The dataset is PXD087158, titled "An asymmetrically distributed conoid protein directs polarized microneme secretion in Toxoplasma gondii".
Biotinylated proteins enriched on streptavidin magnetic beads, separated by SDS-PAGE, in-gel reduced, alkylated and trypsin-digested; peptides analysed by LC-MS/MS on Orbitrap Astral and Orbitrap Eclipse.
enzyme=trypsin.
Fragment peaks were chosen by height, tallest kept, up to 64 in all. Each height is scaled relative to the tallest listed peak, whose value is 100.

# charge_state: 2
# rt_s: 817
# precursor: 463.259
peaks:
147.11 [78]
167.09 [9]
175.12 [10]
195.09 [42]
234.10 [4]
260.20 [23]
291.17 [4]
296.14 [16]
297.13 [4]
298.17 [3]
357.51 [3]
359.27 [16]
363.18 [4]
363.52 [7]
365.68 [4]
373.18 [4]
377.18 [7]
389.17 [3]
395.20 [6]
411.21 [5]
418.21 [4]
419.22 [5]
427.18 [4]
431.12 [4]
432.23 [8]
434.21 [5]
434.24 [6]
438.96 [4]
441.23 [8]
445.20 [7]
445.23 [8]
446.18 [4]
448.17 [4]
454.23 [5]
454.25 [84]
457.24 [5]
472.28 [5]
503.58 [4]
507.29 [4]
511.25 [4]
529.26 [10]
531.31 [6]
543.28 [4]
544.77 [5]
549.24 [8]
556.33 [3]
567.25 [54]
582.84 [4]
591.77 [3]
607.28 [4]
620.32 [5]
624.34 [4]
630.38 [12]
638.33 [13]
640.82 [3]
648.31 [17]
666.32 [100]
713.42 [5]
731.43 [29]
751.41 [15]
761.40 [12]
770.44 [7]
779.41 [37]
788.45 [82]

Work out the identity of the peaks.
y1 (147.11), a2 (167.09), b2 (195.09), y2 (260.20), b3 (296.14), y3 (359.27), b4 (395.20), b5-H2O (434.21), prec-H2O^2 (454.25), y5 (531.31), b6-H2O (549.24), b6 (567.25), y6 (630.38), a7 (638.33), b7-H2O (648.31), b7 (666.32), y7-H2O (713.42), y7 (731.43), a8 (751.41), b8-H2O (761.40), y8-H2O (770.44), b8 (779.41), y8 (788.45)

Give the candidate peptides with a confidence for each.
HGTVGDVIK
ID confidence: 99%
Next best: n/a

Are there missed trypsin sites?
No missed cleavages.

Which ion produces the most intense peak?
The peak at m/z 666.32 is b7: the first 7 residues (HGTVGDV), charge 1+.